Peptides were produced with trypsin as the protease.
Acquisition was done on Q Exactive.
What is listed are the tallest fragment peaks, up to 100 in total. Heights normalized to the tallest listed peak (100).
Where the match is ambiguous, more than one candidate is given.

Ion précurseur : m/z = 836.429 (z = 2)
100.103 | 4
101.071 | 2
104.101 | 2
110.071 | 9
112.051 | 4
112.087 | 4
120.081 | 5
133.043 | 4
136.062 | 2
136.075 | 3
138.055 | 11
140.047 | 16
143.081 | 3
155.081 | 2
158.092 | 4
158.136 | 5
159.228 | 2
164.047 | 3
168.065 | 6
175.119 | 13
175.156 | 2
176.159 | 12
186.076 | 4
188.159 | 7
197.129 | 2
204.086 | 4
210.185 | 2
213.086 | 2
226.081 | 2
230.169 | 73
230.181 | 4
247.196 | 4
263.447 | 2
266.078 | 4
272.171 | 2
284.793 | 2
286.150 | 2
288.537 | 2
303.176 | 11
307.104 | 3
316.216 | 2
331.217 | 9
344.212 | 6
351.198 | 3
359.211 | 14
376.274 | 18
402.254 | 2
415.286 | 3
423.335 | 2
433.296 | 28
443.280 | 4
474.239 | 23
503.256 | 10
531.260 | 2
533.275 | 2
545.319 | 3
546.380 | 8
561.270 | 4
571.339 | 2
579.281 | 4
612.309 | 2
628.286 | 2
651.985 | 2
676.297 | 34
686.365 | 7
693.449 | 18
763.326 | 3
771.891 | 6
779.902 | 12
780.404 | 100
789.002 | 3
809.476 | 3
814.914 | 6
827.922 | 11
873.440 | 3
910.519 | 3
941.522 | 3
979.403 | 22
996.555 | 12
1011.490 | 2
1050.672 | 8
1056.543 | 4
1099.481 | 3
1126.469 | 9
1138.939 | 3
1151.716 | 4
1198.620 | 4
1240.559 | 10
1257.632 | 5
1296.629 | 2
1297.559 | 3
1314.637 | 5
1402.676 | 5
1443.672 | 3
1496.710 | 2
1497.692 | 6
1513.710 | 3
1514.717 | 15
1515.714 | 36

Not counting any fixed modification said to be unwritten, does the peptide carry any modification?
Yes, the following: a TMT 6/10/11-plex tag on the N-terminus, deamidation on N4 and a TMT 6/10/11-plex tag on K11.

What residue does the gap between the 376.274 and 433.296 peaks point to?
It works out to 57.022, which fits glycine (G) (residue mass 57.021).

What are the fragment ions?
- y1 +K(tmt), 376.27
- y2 +G, 433.30
- y3 +I, 546.38
- y4 +F, 693.45
- y7 +STD, 996.56
- y9 +SN(deam), 1198.62
- b1 +(tmt)-E, 359.21
- b2 +D, 474.24
- b3 +S, 561.27
- b4 +N(deam), 676.30
- b5 +S, 763.33
- b7 +TD, 979.40
- b8 +F, 1126.47
- y2-H2O, 415.29
- a1, 331.22
- a3, 533.28
- immonium F, 120.08
- tag ion, 230.17

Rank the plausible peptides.
- (tmt)-EDSN(deam)STDFIGK(tmt) - 99%

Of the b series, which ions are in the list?
b1, b2, b3, b4, b5, b7 and b8.

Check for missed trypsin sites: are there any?
Zero.

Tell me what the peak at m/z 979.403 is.
The peak at m/z 979.403 is b7: the first 7 residues (EDSNSTD), charge 1+.